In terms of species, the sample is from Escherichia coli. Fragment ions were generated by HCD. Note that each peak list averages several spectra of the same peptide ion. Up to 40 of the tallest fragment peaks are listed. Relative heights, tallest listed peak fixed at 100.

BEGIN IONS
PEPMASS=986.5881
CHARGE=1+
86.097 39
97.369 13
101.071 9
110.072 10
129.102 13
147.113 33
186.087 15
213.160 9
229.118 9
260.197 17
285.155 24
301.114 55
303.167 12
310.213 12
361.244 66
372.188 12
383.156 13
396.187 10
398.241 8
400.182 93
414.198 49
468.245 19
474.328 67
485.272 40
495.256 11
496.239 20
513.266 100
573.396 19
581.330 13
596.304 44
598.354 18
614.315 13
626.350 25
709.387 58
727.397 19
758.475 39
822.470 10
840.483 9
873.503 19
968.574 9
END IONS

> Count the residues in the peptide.
Number of residues: 9.

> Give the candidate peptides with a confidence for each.
IN[Deamidated]GQVITIK
How sure: high

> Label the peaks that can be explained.
147.113 y1
260.197 y2
361.244 y3
474.328 y4
573.396 y5
758.475 y7
873.503 y8
229.118 b2
414.198 b4
513.266 b5
626.350 b6
727.397 b7
840.483 b8
129.102 y1-H2O
396.187 b4-H2O
495.256 b5-H2O
496.239 b5-NH3
709.387 b7-H2O
822.470 b8-H2O
485.272 a5
598.354 a6
968.574 precursor-H2O
186.087 internal GQ
213.160 internal VI
285.155 internal GQV
301.114 internal N[Deamidated]GQ
398.241 internal GQVI
400.182 internal N[Deamidated]GQV
86.097 imm. L/I
101.071 imm. Q